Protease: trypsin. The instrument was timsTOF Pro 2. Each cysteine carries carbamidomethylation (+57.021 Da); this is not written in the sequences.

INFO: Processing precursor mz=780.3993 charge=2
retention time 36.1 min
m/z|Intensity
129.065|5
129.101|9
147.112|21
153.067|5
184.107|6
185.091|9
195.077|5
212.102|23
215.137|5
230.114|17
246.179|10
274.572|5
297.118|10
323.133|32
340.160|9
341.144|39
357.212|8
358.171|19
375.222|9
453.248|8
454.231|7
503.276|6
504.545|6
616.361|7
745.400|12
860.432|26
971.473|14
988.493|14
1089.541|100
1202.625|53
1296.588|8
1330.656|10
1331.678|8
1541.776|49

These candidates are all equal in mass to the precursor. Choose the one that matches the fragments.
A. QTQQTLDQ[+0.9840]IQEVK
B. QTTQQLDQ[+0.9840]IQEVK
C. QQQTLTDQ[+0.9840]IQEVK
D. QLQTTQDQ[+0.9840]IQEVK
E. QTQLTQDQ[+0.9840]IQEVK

Choice E, QTQLTQDQ[+0.9840]IQEVK. Compare the matched b and y ions: 10 for A, 8 for B, 7 for C, 9 for D and 12 for E.

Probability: 98%
Explained peaks: 129.101 (y1-H2O); 147.112 (y1); 212.102 (b2-H2O); 215.137 (LT internal); 230.114 (b2); 246.179 (y2); 340.160 (b3-H2O); 341.144 (b3-NH3); 357.212 (y3-H2O); 358.171 (b3); 375.222 (y3); 453.248 (b4-H2O); 454.231 (b4-NH3); 503.276 (y4); 616.361 (y5); 745.400 (y6); 860.432 (y7); 971.473 (y8-NH3); 988.493 (y8); 1089.541 (y9); 1202.625 (y10); 1296.588 (b11-H2O)